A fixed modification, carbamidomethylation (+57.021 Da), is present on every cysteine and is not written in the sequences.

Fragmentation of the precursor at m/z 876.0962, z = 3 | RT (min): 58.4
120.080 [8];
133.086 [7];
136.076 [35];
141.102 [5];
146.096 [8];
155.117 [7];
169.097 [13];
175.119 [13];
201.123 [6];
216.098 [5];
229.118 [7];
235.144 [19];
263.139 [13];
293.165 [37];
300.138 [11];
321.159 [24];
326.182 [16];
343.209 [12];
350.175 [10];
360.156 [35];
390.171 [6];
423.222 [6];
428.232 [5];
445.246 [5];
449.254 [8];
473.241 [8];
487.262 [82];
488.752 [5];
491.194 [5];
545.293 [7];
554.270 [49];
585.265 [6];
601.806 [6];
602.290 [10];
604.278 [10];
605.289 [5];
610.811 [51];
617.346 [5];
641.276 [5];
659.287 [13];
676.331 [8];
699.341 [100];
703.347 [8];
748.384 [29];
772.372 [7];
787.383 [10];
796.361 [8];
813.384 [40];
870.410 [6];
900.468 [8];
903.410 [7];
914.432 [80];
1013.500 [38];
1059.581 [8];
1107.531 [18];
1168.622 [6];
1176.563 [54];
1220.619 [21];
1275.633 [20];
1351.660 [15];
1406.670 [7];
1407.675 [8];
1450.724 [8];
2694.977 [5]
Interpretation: [Delta:H(2)C(2)]-FFKPAMPFDLMVYVTNPDGSPAR - 70%
Observed mass: 2625.267 Da
Interpreted peaks: y1 175.12; y3 343.21; y5 487.26; y6 602.29; y7 699.34; y7²⁺ 350.18; y8 813.38; y9 914.43; y10 1013.50; y11 1176.56; y12 1275.63; y13 1406.67; b2 321.16; b3 449.25; b5 617.35; b6 748.38; b7²⁺ 423.22; b9 1107.53; b9²⁺ 554.27; b10 1220.62; b10²⁺ 610.81; b11 1351.66; b11²⁺ 676.33; b12 1450.72; y3-NH3 326.18; y6-NH3 585.27; y8-NH3 796.36; b10-H2O²⁺ 601.81; a1 146.10; a2 293.17; int PA-CO 141.10; int PA 169.10; int VT 201.12; int TN 216.10; int DL 229.12; int VY-CO 235.14; int VY 263.14; int PAM 300.14; int PFD 360.16; int KPAM 428.23; int PFDL 473.24; int MPFD 491.19; int PFDLM 604.28; int PAMPFD 659.29; int PFDLMV 703.35; immonium F 120.08; immonium Y 136.08; y13+i 1407.68

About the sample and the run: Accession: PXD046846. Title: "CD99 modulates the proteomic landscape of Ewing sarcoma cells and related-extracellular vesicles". The sample analysed here came from Homo sapiens. Conditions of this sample: strain: TC-71; material: extracellular vesicles from cell culture medium; health: Ewing sarcoma; medium: IMDM with 10% vesicle-depleted fetal bovine serum; time: 24 h conditioning; extract: RIPA lysate, tryptic digest. Enzymatic digestion was performed using trypsin. MS/MS acquired on Q Exactive.